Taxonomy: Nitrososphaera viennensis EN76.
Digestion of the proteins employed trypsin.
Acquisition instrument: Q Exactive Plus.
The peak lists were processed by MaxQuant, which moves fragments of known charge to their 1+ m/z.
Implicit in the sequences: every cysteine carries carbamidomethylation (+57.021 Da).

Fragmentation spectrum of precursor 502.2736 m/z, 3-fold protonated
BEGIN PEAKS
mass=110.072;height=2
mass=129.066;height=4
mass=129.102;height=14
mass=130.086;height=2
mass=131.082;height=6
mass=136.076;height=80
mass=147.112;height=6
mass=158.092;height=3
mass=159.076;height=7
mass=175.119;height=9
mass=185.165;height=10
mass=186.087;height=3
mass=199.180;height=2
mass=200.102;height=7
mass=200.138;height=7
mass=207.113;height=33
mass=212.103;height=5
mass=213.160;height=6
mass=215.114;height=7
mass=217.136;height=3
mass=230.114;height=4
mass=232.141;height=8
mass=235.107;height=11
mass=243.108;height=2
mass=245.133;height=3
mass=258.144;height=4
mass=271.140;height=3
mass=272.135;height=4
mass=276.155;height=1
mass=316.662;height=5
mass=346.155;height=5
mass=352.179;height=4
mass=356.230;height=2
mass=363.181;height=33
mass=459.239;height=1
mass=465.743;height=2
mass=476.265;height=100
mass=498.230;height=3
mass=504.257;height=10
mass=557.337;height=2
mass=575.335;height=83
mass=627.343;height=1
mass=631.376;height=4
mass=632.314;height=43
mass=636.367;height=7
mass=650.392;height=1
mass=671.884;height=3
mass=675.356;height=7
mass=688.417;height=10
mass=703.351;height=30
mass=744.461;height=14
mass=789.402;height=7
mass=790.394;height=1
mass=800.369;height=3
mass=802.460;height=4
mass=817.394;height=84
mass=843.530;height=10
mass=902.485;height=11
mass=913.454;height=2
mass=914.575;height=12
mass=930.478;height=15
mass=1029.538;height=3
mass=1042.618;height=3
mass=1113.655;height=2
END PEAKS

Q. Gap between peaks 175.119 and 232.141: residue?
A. The separation is 57.022, consistent with glycine (G) at residue mass 57.021.

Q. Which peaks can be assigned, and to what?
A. 129.066 = internal AG, 158.092 = y1-NH3, 175.119 = y1, 185.165 = internal IV-CO, 186.087 = internal AN, 200.102 = internal AGA, 213.160 = internal IV, 215.114 = y2-NH3, 217.136 = internal IM-CO, 232.141 = y2, 243.108 = internal GAN, 245.133 = internal IM, 316.662 = b6²⁺, 346.155 = y3-NH3, 352.179 = b7²⁺, 363.181 = y3, 459.239 = y4-NH3, 465.743 = b9²⁺, 476.265 = y4, 504.257 = b4, 575.335 = y5, 632.314 = b6, 675.356 = a7, 688.417 = y6, 703.351 = b7, 789.402 = a8, 800.369 = b8-NH3, 802.460 = y7, 817.394 = b8, 902.485 = a9, 913.454 = b9-NH3, 930.478 = b9, 1029.538 = b10

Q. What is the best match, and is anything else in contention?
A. RFAEAGANIVIMGR
Confidence: almost certain
Other candidates: -